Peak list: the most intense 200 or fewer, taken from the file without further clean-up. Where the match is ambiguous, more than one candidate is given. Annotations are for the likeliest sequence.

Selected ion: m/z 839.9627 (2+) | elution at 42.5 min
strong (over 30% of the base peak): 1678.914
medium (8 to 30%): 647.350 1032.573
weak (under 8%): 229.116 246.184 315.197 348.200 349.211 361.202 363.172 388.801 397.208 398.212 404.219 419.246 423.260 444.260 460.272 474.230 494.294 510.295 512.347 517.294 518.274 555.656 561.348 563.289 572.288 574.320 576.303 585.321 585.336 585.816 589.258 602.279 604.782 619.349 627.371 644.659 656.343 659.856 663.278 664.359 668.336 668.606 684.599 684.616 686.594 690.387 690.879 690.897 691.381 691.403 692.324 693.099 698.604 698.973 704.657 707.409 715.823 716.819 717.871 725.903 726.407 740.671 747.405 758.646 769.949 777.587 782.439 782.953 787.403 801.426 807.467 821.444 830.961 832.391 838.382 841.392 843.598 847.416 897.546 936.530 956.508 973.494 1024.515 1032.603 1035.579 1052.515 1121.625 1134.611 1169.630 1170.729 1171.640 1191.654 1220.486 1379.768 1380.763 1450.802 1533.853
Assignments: y2 +VK at 246.18, y3 +D at 361.20, y4 +V at 460.27, y7 +TFV at 807.47, y10 +PGA at 1032.57, y11 +H at 1169.63, y11++ at 585.32, y13 +PL at 1379.77, y13++ at 690.39, y14 +A at 1450.80, y14++ at 725.90, y15++ +L at 782.44, b2 +DL at 229.12, b4 +AP at 397.21, b5 +L at 510.30, b6 +H at 647.35, b8 +PG at 801.43, b10 +AT at 973.49, b13++ +FVV at 659.86, y11-H2O++ at 576.30, precursor-H2O++ at 830.96, precursor at 1678.91, internal PLH at 348.20, internal PGATF at 474.23, b4 isotope at 398.21, y14++ isotope at 726.41, y13 isotope at 1380.76
Candidate sequences:
1. DLAPLHPGATFVVDVK (0.99)
Theoretical neutral mass: 1677.9090 Da | Error: +1.1 ppm | Bond coverage: 12 of 15 | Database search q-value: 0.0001 | Order taken from the database: P7-G8, F11-V12, V15-K16

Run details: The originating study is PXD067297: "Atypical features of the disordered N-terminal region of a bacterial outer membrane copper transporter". This one is from Caulobacter vibrioides NA1000. The digest was prepared with trypsin. Recorded on timsTOF Pro.